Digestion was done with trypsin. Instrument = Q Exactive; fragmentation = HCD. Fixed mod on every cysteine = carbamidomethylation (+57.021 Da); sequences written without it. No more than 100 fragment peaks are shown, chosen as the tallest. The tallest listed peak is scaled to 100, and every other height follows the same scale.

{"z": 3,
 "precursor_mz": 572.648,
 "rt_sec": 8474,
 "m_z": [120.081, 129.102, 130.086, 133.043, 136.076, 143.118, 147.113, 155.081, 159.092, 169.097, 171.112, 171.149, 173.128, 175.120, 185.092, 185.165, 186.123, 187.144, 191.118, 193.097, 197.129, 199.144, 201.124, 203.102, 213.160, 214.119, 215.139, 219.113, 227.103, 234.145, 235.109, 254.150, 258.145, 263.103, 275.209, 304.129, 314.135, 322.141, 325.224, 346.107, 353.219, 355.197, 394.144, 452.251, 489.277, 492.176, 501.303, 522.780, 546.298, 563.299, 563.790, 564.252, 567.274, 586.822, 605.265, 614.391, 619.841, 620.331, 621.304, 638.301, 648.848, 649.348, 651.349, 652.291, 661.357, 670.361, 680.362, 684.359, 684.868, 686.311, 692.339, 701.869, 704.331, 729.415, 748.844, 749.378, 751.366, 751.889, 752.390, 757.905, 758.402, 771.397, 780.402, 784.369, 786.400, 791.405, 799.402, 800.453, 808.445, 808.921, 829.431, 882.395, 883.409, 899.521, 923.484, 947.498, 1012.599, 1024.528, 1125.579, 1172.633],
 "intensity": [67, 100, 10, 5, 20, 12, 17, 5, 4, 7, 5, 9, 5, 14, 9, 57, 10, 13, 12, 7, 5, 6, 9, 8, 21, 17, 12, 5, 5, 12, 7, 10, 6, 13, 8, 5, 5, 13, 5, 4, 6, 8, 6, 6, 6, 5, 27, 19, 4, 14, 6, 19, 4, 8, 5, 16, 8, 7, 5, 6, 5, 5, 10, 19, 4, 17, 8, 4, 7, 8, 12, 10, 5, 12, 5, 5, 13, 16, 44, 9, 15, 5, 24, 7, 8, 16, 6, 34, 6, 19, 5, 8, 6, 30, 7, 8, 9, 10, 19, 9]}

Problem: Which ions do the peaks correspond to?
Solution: y_1-H2O = 129.10, y_1-NH3 = 130.09, Imm-C(cam) = 133.04, y_1 = 147.11, a_2 = 185.17, b_2 = 213.16, y_2 = 275.21, internal PEK = 355.20, internal TTEC = 492.18, y_4 = 501.30, y_10++ = 586.82, y_5 = 614.39, y_11++ = 651.35, b_6-H2O = 686.31, y_12++ = 701.87, b_6 = 704.33, y_6 = 729.42, y_13++ = 752.39, b_7-H2O = 799.40, y_7 = 800.45, y_8 = 899.52, y_9 = 1012.60, y_10 = 1172.63

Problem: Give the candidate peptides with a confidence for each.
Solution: VLTTECIVADLPEKK 99%

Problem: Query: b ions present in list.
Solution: b2 and b6.

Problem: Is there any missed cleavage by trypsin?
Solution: It contains 1, located after K14.

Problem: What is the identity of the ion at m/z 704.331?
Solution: The ion b_6 gives the peak at m/z 704.331; it corresponds to the first 6 residues (VLTTEC), charge 1+.

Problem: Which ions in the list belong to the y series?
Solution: y1, y2, y4, y5, y6, y7, y8, y9, y10, y11, y12 and y13.